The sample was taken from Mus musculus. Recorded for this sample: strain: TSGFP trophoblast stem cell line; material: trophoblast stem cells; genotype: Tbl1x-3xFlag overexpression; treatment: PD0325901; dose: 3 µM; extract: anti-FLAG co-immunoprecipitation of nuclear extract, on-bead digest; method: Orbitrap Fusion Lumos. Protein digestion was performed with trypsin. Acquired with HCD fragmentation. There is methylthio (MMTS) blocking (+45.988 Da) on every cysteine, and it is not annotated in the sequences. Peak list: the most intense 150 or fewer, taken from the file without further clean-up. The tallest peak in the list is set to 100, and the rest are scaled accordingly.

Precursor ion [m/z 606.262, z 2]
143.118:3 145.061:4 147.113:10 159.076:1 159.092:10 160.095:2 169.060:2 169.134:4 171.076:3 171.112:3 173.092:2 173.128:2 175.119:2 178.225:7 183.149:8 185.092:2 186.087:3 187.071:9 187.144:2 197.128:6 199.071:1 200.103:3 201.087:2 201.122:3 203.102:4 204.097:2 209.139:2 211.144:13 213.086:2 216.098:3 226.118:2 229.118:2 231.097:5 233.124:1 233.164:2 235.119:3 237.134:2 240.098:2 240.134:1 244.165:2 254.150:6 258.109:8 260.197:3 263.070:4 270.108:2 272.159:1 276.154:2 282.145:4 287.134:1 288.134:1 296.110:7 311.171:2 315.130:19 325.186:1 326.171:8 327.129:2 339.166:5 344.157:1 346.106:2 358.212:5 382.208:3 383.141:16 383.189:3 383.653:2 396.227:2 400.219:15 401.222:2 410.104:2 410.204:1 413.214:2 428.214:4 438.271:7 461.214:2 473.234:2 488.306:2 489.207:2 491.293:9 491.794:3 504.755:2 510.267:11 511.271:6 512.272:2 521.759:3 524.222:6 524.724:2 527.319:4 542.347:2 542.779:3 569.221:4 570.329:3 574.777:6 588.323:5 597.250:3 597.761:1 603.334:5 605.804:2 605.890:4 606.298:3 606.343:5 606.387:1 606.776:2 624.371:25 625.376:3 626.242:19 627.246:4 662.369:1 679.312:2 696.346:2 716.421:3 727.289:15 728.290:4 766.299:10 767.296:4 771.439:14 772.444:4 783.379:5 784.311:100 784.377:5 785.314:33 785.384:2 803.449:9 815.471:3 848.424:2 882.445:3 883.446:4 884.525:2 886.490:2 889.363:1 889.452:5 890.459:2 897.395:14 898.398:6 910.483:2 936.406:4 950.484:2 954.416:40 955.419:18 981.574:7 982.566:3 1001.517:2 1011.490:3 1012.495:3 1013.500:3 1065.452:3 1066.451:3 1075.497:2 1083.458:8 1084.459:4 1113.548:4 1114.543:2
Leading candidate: GAEGIGTGWSCK
Conf.: near certain, 99%
Other possibilities: nothing close
Molecular formula: C50H78N14O17S2; Share of listed intensity explained: 52%; Cleavages seen: 10 of 11; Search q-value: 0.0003; From protein: DNA topoisomerase 2-alpha (Top2a, Q01320); Location: 851-862; Protein's organism: Mus musculus
Fragment assignments:
- y7, 784.31
- y9, 954.42
- y7 M+1, 785.31
- b4, 315.13
- y5, 626.24
- y9 M+1, 955.42
- y3, 383.14
- a5, 400.22
- y6, 727.29
- y8, 897.40
- Imm-W, 159.09
- y7-18, 766.30
- y1, 147.11
- EG internal, 187.07
- b3, 258.11
- y10, 1083.46
- y2, 296.11
- y8 M+1, 898.40
- IGT-18 internal, 254.15
- y9-18, 936.41
- y5 M+1, 627.25
- y6 M+1, 728.29
- y4, 569.22
- b5, 428.21
- y10 M+1, 1084.46
- y7-18 M+1, 767.30
- y10-18, 1065.45
- y10-18 M+1, 1066.45
- GTG internal, 216.10
- GI internal, 171.11
- GI-28 internal, 143.12
- AE internal, 201.09
- a5 M+1, 401.22
- y7-18^2, 383.65
- EG-18 internal, 169.06
- AE-28 internal, 173.09
- Imm-W M+1, 160.10
- b3-18, 240.10
- GT internal, 159.08
- b5-18, 410.20
- IGT internal, 272.16
- a4, 287.13